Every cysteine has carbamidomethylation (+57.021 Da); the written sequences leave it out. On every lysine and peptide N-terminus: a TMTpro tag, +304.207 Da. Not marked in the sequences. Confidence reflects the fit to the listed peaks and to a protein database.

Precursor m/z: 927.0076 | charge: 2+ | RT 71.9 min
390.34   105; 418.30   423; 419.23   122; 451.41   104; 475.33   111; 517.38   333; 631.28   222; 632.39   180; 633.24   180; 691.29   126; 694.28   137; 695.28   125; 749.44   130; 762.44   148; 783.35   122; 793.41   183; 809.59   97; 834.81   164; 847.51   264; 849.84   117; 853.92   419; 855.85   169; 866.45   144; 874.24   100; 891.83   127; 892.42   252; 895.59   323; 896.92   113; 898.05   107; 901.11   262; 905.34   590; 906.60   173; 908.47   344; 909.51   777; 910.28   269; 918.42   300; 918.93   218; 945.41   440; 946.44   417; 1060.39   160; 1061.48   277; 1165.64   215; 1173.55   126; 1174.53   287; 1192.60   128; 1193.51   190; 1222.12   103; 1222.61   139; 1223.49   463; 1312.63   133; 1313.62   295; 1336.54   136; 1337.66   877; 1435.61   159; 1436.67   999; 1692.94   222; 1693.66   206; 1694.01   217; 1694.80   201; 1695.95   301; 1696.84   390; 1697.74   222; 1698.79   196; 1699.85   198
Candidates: {"LVYLDNAATSQTPR": "highly likely"}
Mods: only the fixed ones | Monoisotopic mass: 1852.0015 Da | Precursor mass error: -0.5 ppm | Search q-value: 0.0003 | Protein: cysteine desulfurase (KY5_1842c, A0A291Q4Z5) | Protein's organism: Streptomyces formicae | Observed mass: 1852.001 Da
Fragment matches:
390.34   105 = a1; 418.30   423 = b1; 419.23   122 = b1 M+1; 451.41   104 = none; 475.33   111 = none; 517.38   333 = b2; 631.28   222 = none; 632.39   180 = none; 633.24   180 = none; 691.29   126 = none; 694.28   137 = none; 695.28   125 = none; 749.44   130 = none; 762.44   148 = none; 783.35   122 = none; 793.41   183 = b4; 809.59   97 = none; 834.81   164 = none; 847.51   264 = none; 849.84   117 = none; 853.92   419 = none; 855.85   169 = none; 866.45   144 = none; 874.24   100 = none; 891.83   127 = none; 892.42   252 = none; 895.59   323 = none; 896.92   113 = none; 898.05   107 = none; 901.11   262 = none; 905.34   590 = none; 906.60   173 = none; 908.47   344 = b5; 909.51   777 = none; 910.28   269 = none; 918.42   300 = none; 918.93   218 = none; 945.41   440 = y9; 946.44   417 = none; 1060.39   160 = y10; 1061.48   277 = none; 1165.64   215 = none; 1173.55   126 = y11; 1174.53   287 = none; 1192.60   128 = none; 1193.51   190 = none; 1222.12   103 = none; 1222.61   139 = none; 1223.49   463 = none; 1312.63   133 = none; 1313.62   295 = none; 1336.54   136 = y12; 1337.66   877 = none; 1435.61   159 = y13; 1436.67   999 = none; 1692.94   222 = none; 1693.66   206 = none; 1694.01   217 = none; 1694.80   201 = none; 1695.95   301 = none; 1696.84   390 = none; 1697.74   222 = none; 1698.79   196 = none; 1699.85   198 = none

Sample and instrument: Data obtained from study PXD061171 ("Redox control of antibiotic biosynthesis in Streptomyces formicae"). Species: Streptomyces formicae. Experimental condition: material: whole-cell biomass; medium: SFM agar; time: 5 days growth. Digestion of the proteins employed trypsin. Fragmentation was carried out by CID, with Orbitrap Eclipse as the instrument. Fragment m/z values are accurate only to about 0.5.